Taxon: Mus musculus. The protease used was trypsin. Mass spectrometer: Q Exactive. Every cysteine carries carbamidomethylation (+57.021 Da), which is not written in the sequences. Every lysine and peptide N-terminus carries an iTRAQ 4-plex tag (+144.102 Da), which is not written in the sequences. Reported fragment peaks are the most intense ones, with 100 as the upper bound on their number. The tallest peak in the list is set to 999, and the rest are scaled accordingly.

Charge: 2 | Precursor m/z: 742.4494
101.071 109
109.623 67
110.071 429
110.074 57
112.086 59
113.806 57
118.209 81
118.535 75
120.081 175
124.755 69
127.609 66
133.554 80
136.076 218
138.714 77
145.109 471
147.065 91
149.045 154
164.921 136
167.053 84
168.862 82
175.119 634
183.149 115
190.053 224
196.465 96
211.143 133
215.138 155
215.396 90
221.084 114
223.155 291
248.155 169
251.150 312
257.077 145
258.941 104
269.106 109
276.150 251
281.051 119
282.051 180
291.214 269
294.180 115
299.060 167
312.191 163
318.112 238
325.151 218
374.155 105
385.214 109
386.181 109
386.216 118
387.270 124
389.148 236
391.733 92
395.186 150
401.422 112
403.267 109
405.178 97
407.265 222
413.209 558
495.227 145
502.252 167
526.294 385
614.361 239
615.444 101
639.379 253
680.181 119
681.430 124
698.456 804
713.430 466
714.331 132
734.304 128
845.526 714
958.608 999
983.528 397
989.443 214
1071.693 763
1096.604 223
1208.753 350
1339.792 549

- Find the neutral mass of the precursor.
  Neutral mass = 2 × (m/z − 1.00728) = 1482.884 Da.

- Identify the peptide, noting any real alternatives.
  #1 MHLLFPLTLVR [99%]

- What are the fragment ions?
  175.119 y1, 387.270 y3, 698.456 y6, 845.526 y7, 958.608 y8, 1071.693 y9, 1208.753 y10, 276.150 b1, 413.209 b2, 526.294 b3, 639.379 b4, 681.430 y6-NH3, 248.155 a1, 385.214 a2, 183.149 int PL-CO, 211.143 int PL, 215.138 int LT, 223.155 int HL-CO, 251.150 int HL, 294.180 int PLT-H2O, 312.191 int PLT, 110.071 H immonium, 112.086 R-NH3 immonium, 120.081 F immonium, 145.109 cleaved tag

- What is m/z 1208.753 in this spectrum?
  That's y10 at m/z 1208.753, in other words the last 10 residues (HLLFPLTLVR), charge 1+.

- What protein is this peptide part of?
  Transmembrane protein 59 (Tmem59, Q9QY73), residues 138 to 148.

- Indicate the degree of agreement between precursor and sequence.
  The computed m/z is 742.4506; the error is therefore -1.6 ppm.

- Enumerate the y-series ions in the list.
  y1, y3, y6, y7, y8, y9 and y10.